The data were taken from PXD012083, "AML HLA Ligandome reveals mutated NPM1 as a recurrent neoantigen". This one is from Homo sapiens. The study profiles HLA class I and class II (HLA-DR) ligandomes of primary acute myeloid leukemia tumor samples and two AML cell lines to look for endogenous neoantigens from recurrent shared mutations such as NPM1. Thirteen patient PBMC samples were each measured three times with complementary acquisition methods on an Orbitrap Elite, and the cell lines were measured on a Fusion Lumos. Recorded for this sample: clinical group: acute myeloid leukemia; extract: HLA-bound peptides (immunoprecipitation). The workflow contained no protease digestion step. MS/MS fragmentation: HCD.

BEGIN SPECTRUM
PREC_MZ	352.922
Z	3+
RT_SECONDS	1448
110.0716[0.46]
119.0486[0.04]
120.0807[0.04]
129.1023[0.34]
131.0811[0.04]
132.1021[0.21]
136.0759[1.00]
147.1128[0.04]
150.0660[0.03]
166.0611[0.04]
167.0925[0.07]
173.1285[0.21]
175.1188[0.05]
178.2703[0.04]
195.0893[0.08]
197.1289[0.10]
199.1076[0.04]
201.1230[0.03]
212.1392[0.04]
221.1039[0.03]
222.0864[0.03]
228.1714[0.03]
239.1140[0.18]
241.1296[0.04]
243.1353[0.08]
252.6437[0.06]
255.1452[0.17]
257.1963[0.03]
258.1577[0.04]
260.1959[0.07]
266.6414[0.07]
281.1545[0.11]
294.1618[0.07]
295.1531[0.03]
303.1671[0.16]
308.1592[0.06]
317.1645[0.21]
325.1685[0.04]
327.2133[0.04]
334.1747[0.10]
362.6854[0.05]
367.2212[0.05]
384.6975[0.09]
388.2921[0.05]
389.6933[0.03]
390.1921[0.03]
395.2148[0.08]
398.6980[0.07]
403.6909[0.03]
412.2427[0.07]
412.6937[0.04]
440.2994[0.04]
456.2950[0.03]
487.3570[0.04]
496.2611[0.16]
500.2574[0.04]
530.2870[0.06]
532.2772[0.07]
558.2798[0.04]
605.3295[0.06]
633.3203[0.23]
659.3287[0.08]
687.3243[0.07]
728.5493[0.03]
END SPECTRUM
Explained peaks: {"132.1021": "y1+", "199.1076": "b2-NH3+", "260.1959": "y2+", "388.2921": "y3+", "487.3570": "y4+", "728.5493": "y6+"}
Top candidate: KSIKIVKKL
Assignment confidence: 0.90
Mods: none | Formula: C50H97N13O11 | Intensity explained: 7% | Backbone bonds with an ion: 5 of 8 | Order not fixed by the main ion series: K1-I3, K4-I5